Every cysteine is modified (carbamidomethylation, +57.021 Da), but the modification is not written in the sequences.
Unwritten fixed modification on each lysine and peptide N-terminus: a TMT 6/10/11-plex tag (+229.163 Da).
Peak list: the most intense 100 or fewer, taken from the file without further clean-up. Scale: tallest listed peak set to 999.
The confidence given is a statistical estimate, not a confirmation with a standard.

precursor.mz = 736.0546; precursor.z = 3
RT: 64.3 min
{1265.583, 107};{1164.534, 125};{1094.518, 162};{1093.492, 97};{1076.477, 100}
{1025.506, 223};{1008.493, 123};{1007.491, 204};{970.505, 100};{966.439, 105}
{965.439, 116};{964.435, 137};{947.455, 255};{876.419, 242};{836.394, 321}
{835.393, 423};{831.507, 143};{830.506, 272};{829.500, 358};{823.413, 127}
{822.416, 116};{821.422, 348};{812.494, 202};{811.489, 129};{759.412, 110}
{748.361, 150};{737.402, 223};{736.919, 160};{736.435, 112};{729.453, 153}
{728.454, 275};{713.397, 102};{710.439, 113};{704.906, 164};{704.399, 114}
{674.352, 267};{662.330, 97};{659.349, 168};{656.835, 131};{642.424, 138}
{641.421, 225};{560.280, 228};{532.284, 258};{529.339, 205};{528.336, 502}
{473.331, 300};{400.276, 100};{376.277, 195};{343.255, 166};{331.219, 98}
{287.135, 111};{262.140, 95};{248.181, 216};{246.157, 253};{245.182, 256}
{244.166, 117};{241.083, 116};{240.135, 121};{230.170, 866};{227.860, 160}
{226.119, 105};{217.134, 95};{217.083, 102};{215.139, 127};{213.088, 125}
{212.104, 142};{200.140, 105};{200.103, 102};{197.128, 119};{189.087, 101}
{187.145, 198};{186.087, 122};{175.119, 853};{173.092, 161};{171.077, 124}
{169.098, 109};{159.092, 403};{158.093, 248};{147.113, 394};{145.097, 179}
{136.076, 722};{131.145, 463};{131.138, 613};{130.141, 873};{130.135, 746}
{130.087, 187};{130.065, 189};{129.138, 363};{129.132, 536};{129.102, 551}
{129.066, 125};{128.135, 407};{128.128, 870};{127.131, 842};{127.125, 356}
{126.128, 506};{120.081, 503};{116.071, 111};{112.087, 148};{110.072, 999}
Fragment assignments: 175.119 is y1, 246.157 is y2, 532.284 is y5, 748.361 is y7, 835.393 is y8, 964.435 is y9, 560.280 is y16+++, 343.255 is b1, 400.276 is b2, 528.336 is b3, 641.421 is b4, 728.454 is b5, 829.500 is b6, 158.093 is y1-NH3, 710.439 is b5-H2O, 811.489 is b6-H2O, 287.135 is int. SQA, 112.087 is immonium R-NH3, 230.170 is intact tag, 126.128 is tag reporter, 127.125 is tag reporter, 127.131 is tag reporter, 128.128 is tag reporter, 128.135 is tag reporter, 129.132 is tag reporter, 129.138 is tag reporter, 130.135 is tag reporter, 130.141 is tag reporter, 131.138 is tag reporter, 131.145 is tag reporter, 529.339 is b3 M+1, 642.424 is b4 M+1, 729.453 is b5 M+1, 830.506 is b6 M+1, 831.507 is b6 M+2, 836.394 is y8 M+1, 965.439 is y9 M+1, 966.439 is y9 M+2
First choice: IGQLSTITAQESSESQAAR 0.99
Modifications: only the fixed ones
Formula: C88[13C]4H157N26[15N]O35
Monoisotopic mass: 2205.1440 Da
Backbone bonds with an ion: 12 of 18
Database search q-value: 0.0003
Stretches of unproven order: I7-Q10, S13-E14, S15-A17

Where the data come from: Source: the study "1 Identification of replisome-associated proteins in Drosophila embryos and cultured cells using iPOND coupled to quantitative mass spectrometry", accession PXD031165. Material from Drosophila melanogaster was analysed. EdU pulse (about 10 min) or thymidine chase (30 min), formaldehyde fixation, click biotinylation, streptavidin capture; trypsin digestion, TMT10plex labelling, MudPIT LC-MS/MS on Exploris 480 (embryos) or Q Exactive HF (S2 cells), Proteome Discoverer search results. Sample details: extract: iPOND streptavidin pull-down of EdU-labelled nascent chromatin; multiplexed conditions: EdU pulse and thymidine chase replicates. The sample was digested using trypsin. Fragmented by HCD.